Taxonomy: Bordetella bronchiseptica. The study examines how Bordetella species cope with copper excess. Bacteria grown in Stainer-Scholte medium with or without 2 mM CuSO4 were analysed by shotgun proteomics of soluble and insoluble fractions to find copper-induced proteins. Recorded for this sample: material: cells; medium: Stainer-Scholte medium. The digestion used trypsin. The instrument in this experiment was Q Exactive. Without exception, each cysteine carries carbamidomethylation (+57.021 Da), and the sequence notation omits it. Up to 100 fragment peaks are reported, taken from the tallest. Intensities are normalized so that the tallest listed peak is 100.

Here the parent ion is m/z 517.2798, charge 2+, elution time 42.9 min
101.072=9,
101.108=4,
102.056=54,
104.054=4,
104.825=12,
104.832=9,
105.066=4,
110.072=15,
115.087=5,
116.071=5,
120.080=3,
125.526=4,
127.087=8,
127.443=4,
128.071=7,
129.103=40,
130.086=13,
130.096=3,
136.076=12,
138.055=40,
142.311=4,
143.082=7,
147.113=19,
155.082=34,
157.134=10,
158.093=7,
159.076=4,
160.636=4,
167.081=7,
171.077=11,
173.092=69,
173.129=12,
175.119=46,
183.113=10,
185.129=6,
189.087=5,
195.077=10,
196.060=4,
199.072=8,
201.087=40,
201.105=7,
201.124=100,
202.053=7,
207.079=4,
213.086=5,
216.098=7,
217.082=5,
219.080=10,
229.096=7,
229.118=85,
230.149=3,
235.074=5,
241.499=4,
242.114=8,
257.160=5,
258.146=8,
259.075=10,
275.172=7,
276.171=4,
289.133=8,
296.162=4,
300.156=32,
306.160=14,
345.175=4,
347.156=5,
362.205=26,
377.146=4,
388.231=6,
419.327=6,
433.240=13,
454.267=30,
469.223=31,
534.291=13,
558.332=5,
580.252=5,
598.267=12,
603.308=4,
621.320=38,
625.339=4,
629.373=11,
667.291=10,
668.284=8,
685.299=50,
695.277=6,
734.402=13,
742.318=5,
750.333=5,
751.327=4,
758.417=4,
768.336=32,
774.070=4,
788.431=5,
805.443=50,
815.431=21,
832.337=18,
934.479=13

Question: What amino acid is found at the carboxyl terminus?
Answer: Lysine, i.e. K.

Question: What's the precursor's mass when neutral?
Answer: In daltons, 1032.545, from (m/z − 1.00728) × 2.

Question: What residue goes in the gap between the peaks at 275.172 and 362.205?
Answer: The separation is 87.033, consistent with serine (S) at residue mass 87.032.

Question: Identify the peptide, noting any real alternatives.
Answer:
1) VEALSTASQK (99%)

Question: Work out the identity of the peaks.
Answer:
imm Q	101.072
imm K	101.108
imm E	102.056
y1-H2O	129.103
y1-NH3	130.086
y1	147.113
a2	201.124
b2	229.118
y2-H2O	257.160
y2-NH3	258.146
y2	275.172
b3	300.156
y3-NH3	345.175
STAS internal	347.156
y3	362.205
y4	433.240
y5	534.291
y6-H2O	603.308
y6	621.320
y7	734.402
y8	805.443
y9	934.479
Probably co-isolated: AEM(ox)SEYMR/2 at m/z 516.71, with y1 175.119, b2 201.087, y2 306.160, y3 469.223, y4 598.267, y5 685.299, y6 832.337